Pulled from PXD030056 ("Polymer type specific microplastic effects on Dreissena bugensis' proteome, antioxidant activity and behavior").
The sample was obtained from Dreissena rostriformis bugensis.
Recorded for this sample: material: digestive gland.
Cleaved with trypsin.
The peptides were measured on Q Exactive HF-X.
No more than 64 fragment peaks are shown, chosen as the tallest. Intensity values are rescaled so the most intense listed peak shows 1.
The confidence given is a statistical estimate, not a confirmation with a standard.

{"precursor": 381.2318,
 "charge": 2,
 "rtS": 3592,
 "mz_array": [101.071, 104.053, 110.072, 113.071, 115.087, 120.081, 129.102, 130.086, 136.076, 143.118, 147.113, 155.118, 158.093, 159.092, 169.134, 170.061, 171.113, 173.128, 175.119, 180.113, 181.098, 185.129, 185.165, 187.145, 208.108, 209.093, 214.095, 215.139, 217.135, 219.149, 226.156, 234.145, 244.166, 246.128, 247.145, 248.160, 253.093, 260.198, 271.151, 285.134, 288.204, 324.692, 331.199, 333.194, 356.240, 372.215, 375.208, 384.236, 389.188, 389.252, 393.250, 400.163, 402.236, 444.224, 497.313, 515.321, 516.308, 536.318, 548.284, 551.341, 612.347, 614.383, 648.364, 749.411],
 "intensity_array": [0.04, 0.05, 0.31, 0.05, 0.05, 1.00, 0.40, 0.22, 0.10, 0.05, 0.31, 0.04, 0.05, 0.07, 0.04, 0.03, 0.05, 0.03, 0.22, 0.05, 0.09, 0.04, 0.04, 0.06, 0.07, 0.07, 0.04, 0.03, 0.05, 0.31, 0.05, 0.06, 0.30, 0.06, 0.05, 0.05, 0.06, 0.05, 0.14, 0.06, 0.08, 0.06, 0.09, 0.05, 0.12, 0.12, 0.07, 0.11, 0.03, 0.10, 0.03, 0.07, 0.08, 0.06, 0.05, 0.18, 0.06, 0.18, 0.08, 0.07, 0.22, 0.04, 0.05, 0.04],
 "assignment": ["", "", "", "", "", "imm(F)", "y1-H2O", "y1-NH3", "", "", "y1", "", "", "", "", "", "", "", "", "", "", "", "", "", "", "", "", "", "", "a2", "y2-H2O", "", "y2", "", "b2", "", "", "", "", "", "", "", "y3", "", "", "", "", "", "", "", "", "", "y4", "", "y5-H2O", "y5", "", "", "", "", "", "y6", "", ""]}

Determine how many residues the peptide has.
Its length is 7 residues.

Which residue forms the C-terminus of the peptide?
Lysine, i.e. K.

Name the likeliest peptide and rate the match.
FVIASPK - 0.99

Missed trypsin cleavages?
No site was missed.

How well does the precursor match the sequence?
That is an error of +0.9 ppm, since the calculated m/z is 381.2314.

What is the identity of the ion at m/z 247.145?
The signal at m/z 247.145 is annotated b2: the first 2 residues (FV), charge 1+.